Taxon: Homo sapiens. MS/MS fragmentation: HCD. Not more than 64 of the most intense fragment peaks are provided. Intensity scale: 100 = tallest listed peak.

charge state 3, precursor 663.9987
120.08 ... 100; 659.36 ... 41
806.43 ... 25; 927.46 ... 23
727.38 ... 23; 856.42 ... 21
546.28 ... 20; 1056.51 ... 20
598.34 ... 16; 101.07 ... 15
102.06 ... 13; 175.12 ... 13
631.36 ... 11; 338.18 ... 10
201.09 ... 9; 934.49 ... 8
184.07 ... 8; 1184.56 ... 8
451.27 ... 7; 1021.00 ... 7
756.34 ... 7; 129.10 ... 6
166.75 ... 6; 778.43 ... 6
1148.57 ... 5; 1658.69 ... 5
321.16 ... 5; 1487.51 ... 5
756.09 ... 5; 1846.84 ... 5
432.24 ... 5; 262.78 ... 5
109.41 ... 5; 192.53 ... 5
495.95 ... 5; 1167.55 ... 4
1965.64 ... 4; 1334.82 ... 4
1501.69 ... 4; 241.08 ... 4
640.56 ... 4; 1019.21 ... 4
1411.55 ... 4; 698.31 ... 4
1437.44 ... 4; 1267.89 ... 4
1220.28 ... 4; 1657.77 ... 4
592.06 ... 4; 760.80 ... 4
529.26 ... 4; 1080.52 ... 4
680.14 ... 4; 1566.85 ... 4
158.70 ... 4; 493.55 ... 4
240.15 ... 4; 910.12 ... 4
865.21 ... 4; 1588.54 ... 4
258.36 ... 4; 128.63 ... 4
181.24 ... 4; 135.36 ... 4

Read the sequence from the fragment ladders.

The neutral mass is 1988.974 Da for the 3+ precursor at m/z 663.9987.

y series, C-terminal end first, starting from the mass of water plus a proton (19.018):
y1 175.12: +156.10 = R
y2 338.18: +163.06 = Y
y3 451.27: +113.09 = L/I
y4 598.34: +147.07 = F
y5 727.38: +129.04 = E
y6 856.42: +129.04 = E
y7 927.46: +71.04 = A
y8 1056.51: +129.05 = E
y9 1184.56: +128.05 = Q
MH+ - last y ion: 805.42 = a gap, not read here

b ladder (N-terminus first), start = proton (1.007):
b(n) 432.24: +431.23 = a gap, not read here
b(n) 546.28: +114.04 = N
b(n) 659.36: +113.08 = L/I
b(n) 806.43: +147.07 = F
b(n) 934.49: +128.06 = Q

From these steps alone: {431.23}NLFQEAEEFLYR. Mass does not tell L from I, so L stands for either.

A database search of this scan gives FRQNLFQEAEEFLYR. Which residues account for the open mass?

FRQ accounts for the 431.23 gap (calc. 431.228).
Its calculated mass is 1988.974 Da, and the precursor gives 1988.974.

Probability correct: 99%
Matched peaks: 101.07 Q immonium; 102.06 E immonium; 120.08 F immonium; 175.12 y1+; 201.09 internal EA; 321.16 y2-NH3+; 338.18 y2+; 432.24 b3+; 451.27 y3+; 529.26 b4-NH3+; 546.28 b4+; 598.34 y4+; 631.36 a5+; 659.36 b5+; 727.38 y5+; 778.43 a6+; 806.43 b6+; 856.42 y6+; 927.46 y7+; 934.49 b7+; 1056.51 y8+; 1184.56 y9+